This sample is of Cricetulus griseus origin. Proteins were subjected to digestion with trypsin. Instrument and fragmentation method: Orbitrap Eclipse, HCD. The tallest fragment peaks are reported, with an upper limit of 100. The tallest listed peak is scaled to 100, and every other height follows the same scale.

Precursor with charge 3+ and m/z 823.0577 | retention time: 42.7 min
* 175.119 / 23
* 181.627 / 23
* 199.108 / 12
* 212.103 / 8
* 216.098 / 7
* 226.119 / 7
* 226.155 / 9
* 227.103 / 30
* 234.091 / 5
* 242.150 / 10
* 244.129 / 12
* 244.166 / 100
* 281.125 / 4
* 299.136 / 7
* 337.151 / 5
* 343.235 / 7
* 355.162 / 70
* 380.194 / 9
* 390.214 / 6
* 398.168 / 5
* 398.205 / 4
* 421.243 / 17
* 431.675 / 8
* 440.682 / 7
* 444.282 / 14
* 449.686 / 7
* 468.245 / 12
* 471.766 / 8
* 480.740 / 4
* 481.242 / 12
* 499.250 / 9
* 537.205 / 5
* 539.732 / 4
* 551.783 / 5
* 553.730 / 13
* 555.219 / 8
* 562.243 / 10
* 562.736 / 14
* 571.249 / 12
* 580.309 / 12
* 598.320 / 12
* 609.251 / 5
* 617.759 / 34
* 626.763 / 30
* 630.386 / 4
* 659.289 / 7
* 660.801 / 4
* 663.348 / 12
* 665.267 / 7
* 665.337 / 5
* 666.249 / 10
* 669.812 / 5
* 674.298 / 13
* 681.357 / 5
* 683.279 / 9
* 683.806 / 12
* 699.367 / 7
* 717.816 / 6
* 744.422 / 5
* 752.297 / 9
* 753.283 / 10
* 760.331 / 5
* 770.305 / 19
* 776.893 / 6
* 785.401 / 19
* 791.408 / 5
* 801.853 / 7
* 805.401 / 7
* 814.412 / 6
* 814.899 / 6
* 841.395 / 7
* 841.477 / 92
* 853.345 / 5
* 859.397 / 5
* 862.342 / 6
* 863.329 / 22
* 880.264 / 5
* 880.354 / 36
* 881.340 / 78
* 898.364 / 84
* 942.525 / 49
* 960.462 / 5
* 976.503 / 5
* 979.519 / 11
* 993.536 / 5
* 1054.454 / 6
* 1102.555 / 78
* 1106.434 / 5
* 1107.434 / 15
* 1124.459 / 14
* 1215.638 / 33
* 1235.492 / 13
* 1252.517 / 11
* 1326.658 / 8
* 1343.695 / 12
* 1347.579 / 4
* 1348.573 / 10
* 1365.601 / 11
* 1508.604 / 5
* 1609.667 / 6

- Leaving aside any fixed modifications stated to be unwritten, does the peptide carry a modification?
  Yes. To be listed: carbamidomethylation on C13.

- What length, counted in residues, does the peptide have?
  Length: 22 residues.

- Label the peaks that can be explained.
  - int. TP, 199.108
- int. PN, 212.103
- b2, 216.098
- int. QP, 226.119
- y2-H2O, 226.155
- int. PE, 227.103
- int. QL, 242.150
- y2, 244.166
- int. PNS-H2O, 281.125
- int. PNS, 299.136
- int. QPE-H2O, 337.151
- y3, 343.235
- int. QPE, 355.162
- int. PNSV, 398.205
- y8++, 421.243
- b8-H2O++, 440.682
- y4, 444.282
- b8++, 449.686
- int. PEQL, 468.245
- y9++, 471.766
- int. PNSVT, 499.250
- b5-H2O, 537.205
- y10++, 551.783
- b10-H2O++, 553.730
- b5, 555.219
- b10++, 562.736
- int. PNSVTV, 598.320
- b11-H2O++, 617.759
- b11++, 626.763
- y6, 630.386
- y12-H2O++, 663.348
- b6-H2O, 665.267
- b6-NH3, 666.249
- b12-H2O++, 674.298
- b6, 683.279
- y7, 744.422
- b7-H2O, 752.297
- b7-NH3, 753.283
- b7, 770.305
- y14-NH3++, 776.893
- y14++, 785.401
- y8, 841.477
- b8-H2O, 880.354
- b8-NH3, 881.340
- b8, 898.364
- y9, 942.525
- b19-NH3++, 1054.454
- y10, 1102.555
- b10-NH3, 1107.434
- b10, 1124.459
- y11, 1215.638
- b11-NH3, 1235.492
- b11, 1252.517
- y12, 1343.695
- b12-NH3, 1348.573
- b12, 1365.601
- b13-NH3, 1508.604
- b14-NH3, 1609.667

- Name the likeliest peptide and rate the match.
    QSSDHQSQPEQLC[Carbamidomethyl]TPNSVTVPK: 0.99

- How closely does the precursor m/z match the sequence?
  With a calculated m/z of 823.0554, the error comes to +2.7 ppm.

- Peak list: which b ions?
  b2, b5, b6, b7, b8, b10, b11 and b12.

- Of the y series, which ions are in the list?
  y2, y3, y4, y6, y7, y8, y9, y10, y11, y12 and y14.

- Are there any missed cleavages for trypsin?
  No.